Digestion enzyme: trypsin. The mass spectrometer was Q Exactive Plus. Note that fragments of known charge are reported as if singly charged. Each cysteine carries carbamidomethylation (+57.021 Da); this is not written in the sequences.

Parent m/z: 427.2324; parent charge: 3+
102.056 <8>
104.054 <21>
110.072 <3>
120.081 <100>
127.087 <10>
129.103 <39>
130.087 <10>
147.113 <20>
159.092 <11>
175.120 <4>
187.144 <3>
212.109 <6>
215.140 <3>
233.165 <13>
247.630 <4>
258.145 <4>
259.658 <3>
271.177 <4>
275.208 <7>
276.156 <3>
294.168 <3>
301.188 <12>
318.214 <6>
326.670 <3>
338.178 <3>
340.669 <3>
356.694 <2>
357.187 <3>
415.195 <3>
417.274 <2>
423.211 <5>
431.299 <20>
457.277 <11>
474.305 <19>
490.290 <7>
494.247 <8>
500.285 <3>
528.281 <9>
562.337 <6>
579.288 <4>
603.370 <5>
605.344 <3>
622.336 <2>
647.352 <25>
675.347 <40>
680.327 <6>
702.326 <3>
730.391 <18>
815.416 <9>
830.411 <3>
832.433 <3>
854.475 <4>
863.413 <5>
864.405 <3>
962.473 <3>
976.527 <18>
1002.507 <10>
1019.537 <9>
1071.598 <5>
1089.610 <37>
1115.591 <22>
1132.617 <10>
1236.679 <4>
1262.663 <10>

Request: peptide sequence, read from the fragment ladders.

In neutral form, the 3+ precursor at m/z 427.2324 has a mass of 1278.675 Da.

y ions in order from the C-terminus, measured from water plus a proton (19.018):
y1 147.113: +128.095 = K
y2 318.214: +171.101 = K(+43.01)
y? 474.305: +156.091 = tentatively R, or G + V, order unknown
y? 605.344: +131.039 = M
y? 1019.537: +414.193 = a gap of unknown composition
y? 1132.617: +113.080 = L/I
Gap from the last y ion to MH+: 147.07 = F

Starting from a proton (1.007), the b series reads from the N-terminus:
b? 675.347: +674.340 = a gap of unknown composition
b? 863.413: +188.066 = tentatively G + M, or S + T, order unknown
b? 962.473: +99.060 = V
From: last b ion; to: whole peptide (MH+ - H2O); difference: 299.20 = a gap of unknown composition

Across the two ladders, b 863.413 to the complement of y 474.305: 57.03 = G

Putting the steps together: FL<414.193>MGVK[Carbamyl]K. This is not a full sequence. L stands for leucine or isoleucine, which have the same mass.

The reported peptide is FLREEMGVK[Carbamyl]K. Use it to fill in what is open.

414.193 Da is REE, whose residues add up to 414.186.
Total: 1278.675 Da calculated, 1278.675 Da from the precursor.

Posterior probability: 90%
Marked peaks:
mz,ion
120.081,imm. F
675.347,b5+
129.103,y1-H2O+
647.352,a5+
1115.591,y9-NH3+
104.054,imm. M
147.113,y1+
474.305,y4+
233.165,a2+
301.188,y2-NH3+
457.277,y4-NH3+
1002.507,y8-NH3+
130.087,y1-NH3+
1132.617,y9+
1019.537,y8+
528.281,LREE internal
102.056,imm. E
318.214,y2+
863.413,b7+
271.177,VK[Carbamyl] internal
415.195,REE internal
338.178,b5++
605.344,y5+
962.473,b8+